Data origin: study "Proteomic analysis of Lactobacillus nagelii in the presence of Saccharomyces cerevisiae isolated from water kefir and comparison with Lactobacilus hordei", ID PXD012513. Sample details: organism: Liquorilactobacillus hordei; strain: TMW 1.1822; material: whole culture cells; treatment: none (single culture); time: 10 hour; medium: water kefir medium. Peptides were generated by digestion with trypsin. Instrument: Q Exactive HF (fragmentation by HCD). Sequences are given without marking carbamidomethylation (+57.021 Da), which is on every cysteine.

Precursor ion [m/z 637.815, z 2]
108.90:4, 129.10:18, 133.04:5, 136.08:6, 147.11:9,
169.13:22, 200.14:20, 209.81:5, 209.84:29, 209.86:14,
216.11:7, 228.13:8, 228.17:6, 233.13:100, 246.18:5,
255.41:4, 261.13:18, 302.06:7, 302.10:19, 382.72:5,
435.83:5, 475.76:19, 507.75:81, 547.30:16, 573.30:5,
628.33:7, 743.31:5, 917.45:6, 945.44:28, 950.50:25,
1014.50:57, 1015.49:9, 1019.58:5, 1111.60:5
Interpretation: M[Oxidation]IPGM[Oxidation]ANNPAVK, probable
Modified residues: oxidation on M1 and oxidation on M5
Elemental formula: C53H91N15O17S2
Protein: Signal recognition particle protein (ffh, A0A3Q8CKH7)
Residues: 353-364
Species: Liquorilactobacillus hordei
Matched peaks:
129.10 y1-H2O
147.11 y1
228.17 y2-H2O
233.13 a2
246.18 y2
261.13 b2
475.76 y10-CH4SO(2+)
507.75 y10(2+)
917.45 y9
950.50 y10-CH4SO
1014.50 y10